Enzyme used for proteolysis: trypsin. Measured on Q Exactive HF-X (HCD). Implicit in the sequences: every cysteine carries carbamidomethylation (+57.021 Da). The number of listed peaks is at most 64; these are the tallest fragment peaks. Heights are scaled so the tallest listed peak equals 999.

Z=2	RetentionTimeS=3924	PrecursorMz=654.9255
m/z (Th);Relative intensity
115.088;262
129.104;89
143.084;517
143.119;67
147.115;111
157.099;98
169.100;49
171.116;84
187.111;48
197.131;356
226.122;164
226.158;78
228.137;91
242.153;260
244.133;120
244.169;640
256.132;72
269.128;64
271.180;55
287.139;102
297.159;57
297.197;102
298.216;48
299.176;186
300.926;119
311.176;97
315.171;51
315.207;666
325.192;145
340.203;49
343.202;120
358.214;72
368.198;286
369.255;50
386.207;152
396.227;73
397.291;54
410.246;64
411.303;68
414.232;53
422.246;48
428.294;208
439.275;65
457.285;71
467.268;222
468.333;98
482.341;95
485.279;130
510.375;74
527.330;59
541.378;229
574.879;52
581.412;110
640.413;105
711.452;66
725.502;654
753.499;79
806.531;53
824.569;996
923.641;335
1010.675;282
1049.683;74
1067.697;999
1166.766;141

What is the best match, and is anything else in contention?
AAVGSVVALLLAPK - 0.99

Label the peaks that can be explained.
115.09: a2, 129.10: y1-H2O, 143.08: b2, 143.12: int. AV-CO, 147.12: y1, 157.10: int. VG, 169.10: int. AP, 171.12: int. AV, 187.11: int. SV, 226.12: int. VGS-H2O, 226.16: y2-H2O, 228.14: int. AVG, 242.15: b3, 244.13: int. VGS, 244.17: y2, 271.18: a4, 297.20: y3-H2O, 298.22: int. ALL, 299.18: b4, 315.17: int. AVGS, 315.21: y3, 343.20: int. VGSV, 358.21: a5, 368.20: b5-H2O, 386.21: b5, 411.30: int. ALLL, 428.29: y4, 457.29: a6, 467.27: b6-H2O, 485.28: b6, 541.38: y5, 574.88: y12-H2O++, 725.50: y7, 824.57: y8, 923.64: y9, 1010.68: y10, 1049.68: y11-H2O, 1067.70: y11, 1166.77: y12